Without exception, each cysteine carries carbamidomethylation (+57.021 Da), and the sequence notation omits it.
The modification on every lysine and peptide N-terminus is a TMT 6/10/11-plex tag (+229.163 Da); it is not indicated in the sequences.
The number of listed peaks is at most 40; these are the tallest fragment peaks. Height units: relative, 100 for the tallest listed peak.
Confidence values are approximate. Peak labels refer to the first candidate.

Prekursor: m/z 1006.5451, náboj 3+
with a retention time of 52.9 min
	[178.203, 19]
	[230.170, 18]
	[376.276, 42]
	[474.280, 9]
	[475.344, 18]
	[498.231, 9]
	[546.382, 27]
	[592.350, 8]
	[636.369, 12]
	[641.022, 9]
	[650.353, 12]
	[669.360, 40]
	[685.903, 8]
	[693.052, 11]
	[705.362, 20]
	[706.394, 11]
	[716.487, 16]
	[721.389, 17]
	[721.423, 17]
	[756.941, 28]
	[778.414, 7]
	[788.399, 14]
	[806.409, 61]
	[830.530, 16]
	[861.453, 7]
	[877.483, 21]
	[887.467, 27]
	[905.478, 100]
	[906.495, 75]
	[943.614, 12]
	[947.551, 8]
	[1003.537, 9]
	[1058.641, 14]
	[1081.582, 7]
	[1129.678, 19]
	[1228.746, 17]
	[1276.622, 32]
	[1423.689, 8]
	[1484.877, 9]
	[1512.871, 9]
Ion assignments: whole tag = 230.170; y1 = 376.276; y2 = 475.344; internal PNTNA = 498.231; y3 = 546.382; b5 = 705.362; y5 = 716.487; a6 = 778.414; b6-H2O = 788.399; b6 = 806.409; y6 = 830.530; a7 = 877.483; b7-H2O = 887.467; b7 = 905.478; y7 = 943.614; y8 = 1058.641; y9 = 1129.678; y10 = 1228.746
Call: GTSTETVPNTNASGGSVVADLNGLAVK
How sure: 90%
Modified residues: only the fixed ones
Molecular formula: C122[13C]8H219N33[15N]2O46
Precursor error: +1.7 ppm
Share of listed intensity explained: 56%
From protein: Aldehyde oxidase 1 (Aox1, O54754)
Residues: 1069-1095
Organism: Mus musculus
Apparently also in the isolation window: GIYLRDPVQVAAPSDHGVGIEPVFPENTENSEK [z=4] - y3 = 592.350; y4 = 706.394; b6 = 947.551; y9 = 1276.622; y10 = 1423.689; b12 = 1512.871

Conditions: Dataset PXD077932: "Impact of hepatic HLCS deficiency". Sampled organism(s): Mus musculus. Conditions of this sample: run type: fraction series; material: liver; genotype: Hlcs floxed; time: 24 h fasted; tmt mix: eGFP-injected control and iCre-injected Hlcs liver knockout; fraction: 2. Protein digestion was performed with trypsin. The fragmentation method was HCD, and the measurements were made on Orbitrap Fusion Lumos.